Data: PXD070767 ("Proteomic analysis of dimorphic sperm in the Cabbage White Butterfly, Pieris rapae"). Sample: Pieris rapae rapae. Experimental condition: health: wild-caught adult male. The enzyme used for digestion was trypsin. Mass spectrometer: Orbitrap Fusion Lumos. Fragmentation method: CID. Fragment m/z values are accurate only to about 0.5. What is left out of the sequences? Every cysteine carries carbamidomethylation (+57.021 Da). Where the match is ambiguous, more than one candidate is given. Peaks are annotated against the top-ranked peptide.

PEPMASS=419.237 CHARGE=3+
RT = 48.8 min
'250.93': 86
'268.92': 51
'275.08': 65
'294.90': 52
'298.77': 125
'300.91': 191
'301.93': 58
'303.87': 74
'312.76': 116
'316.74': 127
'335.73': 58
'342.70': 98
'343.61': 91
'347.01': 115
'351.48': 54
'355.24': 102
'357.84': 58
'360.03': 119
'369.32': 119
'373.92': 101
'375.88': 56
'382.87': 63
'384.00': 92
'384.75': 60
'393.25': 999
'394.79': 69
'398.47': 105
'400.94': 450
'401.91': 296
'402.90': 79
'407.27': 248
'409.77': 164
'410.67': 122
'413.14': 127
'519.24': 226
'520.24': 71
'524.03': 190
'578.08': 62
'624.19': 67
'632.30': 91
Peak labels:
519.24: y5
632.30: y6 +L
316.74: y6^2
578.08: y11^2
624.19: b6
312.76: b6^2
369.32: b7^2 +L
393.25: y8-17^2 or y8-18^2
520.24: y5 13C
Putative peptide: TSHQGLLSTIAK
Confidence: 95%
Runners-up: n/a
PTMs: none
Share of listed intensity explained: 34%
Backbone bonds with an ion: 3 of 11
Measured neutral mass: 1254.689 Da
Residues the ladder does not order: S2-L6, S8-K12